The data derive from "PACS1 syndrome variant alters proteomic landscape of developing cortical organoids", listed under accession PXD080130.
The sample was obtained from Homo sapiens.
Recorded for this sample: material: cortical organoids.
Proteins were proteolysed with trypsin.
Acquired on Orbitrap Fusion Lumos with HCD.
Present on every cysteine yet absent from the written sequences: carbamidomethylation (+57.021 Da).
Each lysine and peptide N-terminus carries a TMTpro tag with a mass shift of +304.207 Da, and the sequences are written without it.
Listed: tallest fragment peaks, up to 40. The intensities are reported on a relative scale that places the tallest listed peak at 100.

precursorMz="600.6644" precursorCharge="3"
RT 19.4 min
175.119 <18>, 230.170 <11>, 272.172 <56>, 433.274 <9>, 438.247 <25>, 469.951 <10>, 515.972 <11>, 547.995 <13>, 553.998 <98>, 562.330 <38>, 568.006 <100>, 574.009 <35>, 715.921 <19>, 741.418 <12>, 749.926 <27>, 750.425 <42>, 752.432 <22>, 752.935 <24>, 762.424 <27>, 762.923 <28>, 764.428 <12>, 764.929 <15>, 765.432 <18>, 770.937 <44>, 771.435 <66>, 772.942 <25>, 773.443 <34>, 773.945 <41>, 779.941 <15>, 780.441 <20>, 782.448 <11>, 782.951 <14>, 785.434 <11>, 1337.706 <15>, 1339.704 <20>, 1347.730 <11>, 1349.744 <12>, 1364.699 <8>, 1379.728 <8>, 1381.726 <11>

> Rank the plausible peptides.
QENKRPS[Phospho]PR (almost certain, 99%)

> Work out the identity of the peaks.
prec-H3PO4+++ = 568.01, y(2) = 272.17, y(4)-H3PO4 = 438.25, b(7)-H3PO4++ = 715.92, y(1) = 175.12, b(1) = 433.27